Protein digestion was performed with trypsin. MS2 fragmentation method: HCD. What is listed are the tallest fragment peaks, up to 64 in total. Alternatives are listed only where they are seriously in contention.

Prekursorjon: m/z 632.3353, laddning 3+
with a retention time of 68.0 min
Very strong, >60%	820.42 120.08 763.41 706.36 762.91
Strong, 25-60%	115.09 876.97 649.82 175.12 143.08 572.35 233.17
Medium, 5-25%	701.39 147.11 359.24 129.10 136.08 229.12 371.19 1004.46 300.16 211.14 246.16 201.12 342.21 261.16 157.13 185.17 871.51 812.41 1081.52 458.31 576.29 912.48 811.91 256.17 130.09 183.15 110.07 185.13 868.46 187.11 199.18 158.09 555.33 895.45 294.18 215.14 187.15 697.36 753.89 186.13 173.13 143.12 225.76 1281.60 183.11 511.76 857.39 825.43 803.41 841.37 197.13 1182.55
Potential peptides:
1) AALDLLFEEGLENVIAR + a sodium ion in place of a proton (+21.982 Da) (site open) [90%]
Labelled peaks:
175.12,y1+
246.16,y2+
359.24,y3+
458.31,y4+
572.35,y5+
701.39,y6+
871.51,y8+
576.29,y10++
649.82,y11++
706.36,y12++
762.91,y13++
820.42,y14++
876.97,y15++
912.48,y16++
143.08,b2+
256.17,b3+
371.19,b4+
895.45,b8+
1081.52,b10+
158.09,y1-NH3+
555.33,y5-NH3+
1281.60,y11-NH3+
697.36,y12-H2O++
811.91,y14-NH3++
868.46,y15-NH3++
115.09,a2+
157.13,internal-AL-CO
185.13,internal-AL
201.12,internal-LD-CO
229.12,internal-LD
233.17,internal-LF-CO
261.16,internal-LF
300.16,internal-ALD
120.08,imm(F)
763.41,y13++ isotope